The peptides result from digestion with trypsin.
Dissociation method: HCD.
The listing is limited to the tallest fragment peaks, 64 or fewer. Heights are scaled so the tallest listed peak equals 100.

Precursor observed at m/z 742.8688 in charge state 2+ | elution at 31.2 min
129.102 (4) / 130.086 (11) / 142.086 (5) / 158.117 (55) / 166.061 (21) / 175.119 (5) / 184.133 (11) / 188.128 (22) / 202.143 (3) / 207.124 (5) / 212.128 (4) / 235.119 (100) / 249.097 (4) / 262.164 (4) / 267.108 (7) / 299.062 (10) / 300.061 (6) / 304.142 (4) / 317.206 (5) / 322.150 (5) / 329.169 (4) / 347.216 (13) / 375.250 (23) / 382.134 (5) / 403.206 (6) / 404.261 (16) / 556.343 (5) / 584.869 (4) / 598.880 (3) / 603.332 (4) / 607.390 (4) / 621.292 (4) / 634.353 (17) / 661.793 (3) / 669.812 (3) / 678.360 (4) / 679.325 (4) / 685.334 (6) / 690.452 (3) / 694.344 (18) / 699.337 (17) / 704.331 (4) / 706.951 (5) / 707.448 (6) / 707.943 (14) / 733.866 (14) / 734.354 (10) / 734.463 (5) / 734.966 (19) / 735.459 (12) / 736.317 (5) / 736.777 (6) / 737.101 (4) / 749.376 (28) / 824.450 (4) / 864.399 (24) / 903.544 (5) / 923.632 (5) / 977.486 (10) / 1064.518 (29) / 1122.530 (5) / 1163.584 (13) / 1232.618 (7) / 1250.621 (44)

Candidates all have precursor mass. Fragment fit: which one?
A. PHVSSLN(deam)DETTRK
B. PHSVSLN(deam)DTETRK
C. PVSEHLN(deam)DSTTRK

B. Matched b and y ions by option: 10 for A, 12 for B and 3 for C.

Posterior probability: 99%
Assignments: 235.119 b2, 1250.621 y11, 1064.518 y9, 749.376 y6, 864.399 y7, 694.344 y12++, 634.353 y5, 404.261 y3, 733.866 precursor-H2O++, 1163.584 y10, 130.086 y1-NH3, 977.486 y8, 734.354 precursor-NH3++, 1232.618 y11-H2O, 685.334 y12-H2O++, 403.206 b4-H2O, 322.150 b3, 207.124 a2, 603.332 b6-H2O, 129.102 y1-H2O, 304.142 b3-H2O, 669.812 b12++